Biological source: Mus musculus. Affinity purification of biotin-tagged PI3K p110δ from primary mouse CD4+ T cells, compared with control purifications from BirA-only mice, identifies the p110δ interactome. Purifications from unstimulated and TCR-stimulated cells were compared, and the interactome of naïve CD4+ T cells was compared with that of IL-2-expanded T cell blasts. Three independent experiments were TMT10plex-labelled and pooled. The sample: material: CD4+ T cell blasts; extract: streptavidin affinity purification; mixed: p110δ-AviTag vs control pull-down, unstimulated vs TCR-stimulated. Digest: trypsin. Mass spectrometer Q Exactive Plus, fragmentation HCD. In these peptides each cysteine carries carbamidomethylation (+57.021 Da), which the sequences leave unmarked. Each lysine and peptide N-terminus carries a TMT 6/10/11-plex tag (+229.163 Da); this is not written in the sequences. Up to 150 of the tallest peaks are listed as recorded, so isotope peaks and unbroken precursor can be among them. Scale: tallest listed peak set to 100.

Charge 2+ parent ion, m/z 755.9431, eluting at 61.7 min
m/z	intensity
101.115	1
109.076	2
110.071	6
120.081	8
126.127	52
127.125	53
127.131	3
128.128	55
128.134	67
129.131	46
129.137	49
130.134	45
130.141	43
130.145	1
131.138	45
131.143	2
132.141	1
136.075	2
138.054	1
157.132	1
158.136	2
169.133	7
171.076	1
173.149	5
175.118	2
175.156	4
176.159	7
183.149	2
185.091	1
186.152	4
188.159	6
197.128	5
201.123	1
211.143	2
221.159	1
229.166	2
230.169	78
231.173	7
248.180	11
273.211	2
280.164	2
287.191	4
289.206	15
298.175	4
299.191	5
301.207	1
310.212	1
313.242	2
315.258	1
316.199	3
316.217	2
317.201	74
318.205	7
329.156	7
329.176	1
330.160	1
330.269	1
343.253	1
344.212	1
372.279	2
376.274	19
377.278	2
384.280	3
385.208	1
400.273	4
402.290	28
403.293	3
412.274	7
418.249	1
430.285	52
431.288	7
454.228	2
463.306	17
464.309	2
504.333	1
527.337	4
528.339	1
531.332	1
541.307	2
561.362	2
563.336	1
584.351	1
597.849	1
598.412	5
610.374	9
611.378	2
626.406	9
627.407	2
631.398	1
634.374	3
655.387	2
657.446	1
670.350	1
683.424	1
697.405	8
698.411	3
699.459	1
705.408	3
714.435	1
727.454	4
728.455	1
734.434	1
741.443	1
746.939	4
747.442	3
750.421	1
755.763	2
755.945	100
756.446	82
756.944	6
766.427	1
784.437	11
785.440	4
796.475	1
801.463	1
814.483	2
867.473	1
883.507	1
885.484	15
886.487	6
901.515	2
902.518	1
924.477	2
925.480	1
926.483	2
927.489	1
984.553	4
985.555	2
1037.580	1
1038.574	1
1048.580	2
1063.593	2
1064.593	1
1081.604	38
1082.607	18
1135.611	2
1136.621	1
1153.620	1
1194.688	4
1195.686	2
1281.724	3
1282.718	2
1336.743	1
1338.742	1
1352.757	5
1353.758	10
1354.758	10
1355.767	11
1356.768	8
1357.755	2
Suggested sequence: SLPVTSSFSK [near certain]
Formula: C63[13C]8H117N13[15N]2O20; Precursor error: -6.1 ppm; Bonds covered: 9 of 9; Source protein: Caspase recruitment domain-containing protein 11 (Card11, Q8CIS0); Position in protein: 546-555; Protein's organism: Mus musculus; Measured neutral mass: 1509.872 Da; Order not shown by the fragments: none
Interpreted peaks:
755.945,p++
756.446,p++ 13C
230.169,cleaved tag
317.201,b1
128.134,tag reporter
128.128,tag reporter
127.125,tag reporter
126.127,tag reporter
430.285,b2
129.137,tag reporter
129.131,tag reporter
130.134,tag reporter
131.138,tag reporter
130.141,tag reporter
1081.604,y8
402.290,a2
376.274,y1
1082.607,y8 13C
463.306,y2
885.484,y6
289.206,a1
784.437,y5
610.374,y3
626.406,b4
697.405,y4
120.081,immonium F
318.205,b1 13C
169.133,PV-CO internal
412.274,b2-H2O
431.288,b2 13C
231.173,cleaved tag 13C
756.944,p++ 13C2
886.487,y6 13C
598.412,a4
197.128,PV internal
785.440,y5 13C
527.337,b3
1194.688,y9
727.454,b5
746.939,p-H2O++
984.553,y7
298.175,PVT internal
747.442,p-H2O++ 13C
127.131,tag reporter
403.293,a2 13C
698.411,y4 13C
814.483,b6
1195.686,y9 13C
377.278,y1 13C
627.407,b4 13C
901.515,b7
1063.593,y8-H2O
611.378,y3 13C
464.309,y2 13C
131.143,tag reporter
280.164,PVT-H2O internal
183.149,LP-CO internal
541.307,y8++
985.555,y7 13C
211.143,LP internal
1048.580,b8
1135.611,b9
883.507,b7-H2O
867.473,y6-H2O
796.475,b6-H2O
132.141,tag reporter 13C
130.145,tag reporter
1064.593,y8-H2O 13C
699.459,a5
597.849,y9++
385.208,PVTS internal
766.427,y5-H2O
201.123,VT internal
528.339,b3 13C
728.455,b5 13C
310.212,LPV internal
1136.621,b9 13C
902.518,b7 13C